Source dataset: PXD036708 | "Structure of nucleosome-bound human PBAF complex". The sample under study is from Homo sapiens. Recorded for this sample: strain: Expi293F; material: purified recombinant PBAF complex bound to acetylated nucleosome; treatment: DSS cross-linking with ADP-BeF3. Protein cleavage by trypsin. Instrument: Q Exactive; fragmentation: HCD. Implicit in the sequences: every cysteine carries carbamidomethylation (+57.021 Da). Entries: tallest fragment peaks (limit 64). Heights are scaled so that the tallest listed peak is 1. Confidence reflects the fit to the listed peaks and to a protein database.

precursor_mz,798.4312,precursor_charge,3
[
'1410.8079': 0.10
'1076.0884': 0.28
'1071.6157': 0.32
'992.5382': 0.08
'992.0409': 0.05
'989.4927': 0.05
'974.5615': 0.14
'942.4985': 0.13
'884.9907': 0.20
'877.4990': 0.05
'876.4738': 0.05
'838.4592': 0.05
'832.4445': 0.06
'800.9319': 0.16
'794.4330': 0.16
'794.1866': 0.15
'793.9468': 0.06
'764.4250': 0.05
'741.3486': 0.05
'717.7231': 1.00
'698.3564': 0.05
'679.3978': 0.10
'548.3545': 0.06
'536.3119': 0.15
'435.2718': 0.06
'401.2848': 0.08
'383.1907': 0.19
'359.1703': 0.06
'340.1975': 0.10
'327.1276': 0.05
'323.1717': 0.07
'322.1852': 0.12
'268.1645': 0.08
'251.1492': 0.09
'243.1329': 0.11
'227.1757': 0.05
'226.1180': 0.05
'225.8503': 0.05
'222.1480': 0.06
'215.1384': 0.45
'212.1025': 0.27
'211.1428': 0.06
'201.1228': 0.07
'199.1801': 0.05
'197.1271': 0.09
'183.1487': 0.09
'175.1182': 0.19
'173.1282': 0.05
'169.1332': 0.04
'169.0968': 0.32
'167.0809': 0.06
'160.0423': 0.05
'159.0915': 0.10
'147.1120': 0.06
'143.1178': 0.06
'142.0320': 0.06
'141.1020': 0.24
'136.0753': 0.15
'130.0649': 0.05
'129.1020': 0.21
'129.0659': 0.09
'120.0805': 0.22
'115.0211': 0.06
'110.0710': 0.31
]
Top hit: EIPAVDPNFPNKPPLTFDIIR (very high)
Mods: none
Calculated monoisotopic mass: 2392.2791 Da
Cleavages seen: 11 of 20
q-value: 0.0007
Protein: Protein polybromo-1 (PBRM1, Q86U86)
Observed mass: 2392.272 Da
Order taken from the database: E1-I2, P3-A4, P7-F9, P10-K12, T16-D18
Peaks accounted for:
717.7231 y19^3+
215.1384 a2
1071.6157 y9
1076.0884 y19^2+
120.0805 Imm-F
884.9907 y15^2+
383.1907 internal PAVD
175.1182 y1
536.3119 y9^2+
974.5615 y8
942.4985 y16^2+
243.1329 b2
340.1975 internal PNK
1410.8079 y12
401.2848 y3
268.1645 internal PAV
992.5382 y17^2+ isotope
359.1703 internal PNF
876.4738 y15-17^2+
764.4250 y6
698.3564 internal PNFPNK
992.0409 y17^2+
877.4990 y7
327.1276 internal DPN